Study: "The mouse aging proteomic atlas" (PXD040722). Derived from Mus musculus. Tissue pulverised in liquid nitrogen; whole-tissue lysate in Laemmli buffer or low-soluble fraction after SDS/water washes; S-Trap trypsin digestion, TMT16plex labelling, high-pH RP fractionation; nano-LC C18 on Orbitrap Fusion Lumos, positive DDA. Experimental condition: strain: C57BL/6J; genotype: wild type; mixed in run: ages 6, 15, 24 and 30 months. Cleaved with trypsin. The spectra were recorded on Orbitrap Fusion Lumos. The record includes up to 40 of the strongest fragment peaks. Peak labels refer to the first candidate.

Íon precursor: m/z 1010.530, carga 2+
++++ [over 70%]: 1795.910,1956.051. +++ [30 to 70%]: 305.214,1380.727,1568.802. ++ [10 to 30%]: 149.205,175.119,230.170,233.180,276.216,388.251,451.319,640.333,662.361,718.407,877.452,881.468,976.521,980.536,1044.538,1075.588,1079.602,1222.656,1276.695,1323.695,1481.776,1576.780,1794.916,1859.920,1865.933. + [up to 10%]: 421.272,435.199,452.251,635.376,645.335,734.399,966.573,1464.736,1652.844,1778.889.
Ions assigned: y1 at 175.119, whole tag at 305.214, y3-NH3 at 435.199, b1 at 452.251, b3 at 640.333, y5-NH3 at 645.335, y5 at 662.361, b5-CH4SO at 734.399, y7 at 877.452, b6-CH4SO at 881.468, y8 at 976.521, b7-CH4SO at 980.536, b7 at 1044.538, y9 at 1075.588, b8-CH4SO at 1079.602, y10 at 1222.656, y11 at 1323.695, y12 at 1380.727, y13-NH3 at 1464.736, y13 at 1481.776
Call: [TMTpro]-M[Oxidation]STGTFVVSQPLNYR, probability 0.99
Modifications: a TMTpro tag on the N-terminus and oxidation on M1 | Intensity explained: 45% | Backbone bonds with an ion: 10 of 14 | From protein: 4-trimethylaminobutyraldehyde dehydrogenase (Aldh9a1, Q9JLJ2) | Taxon: Mus musculus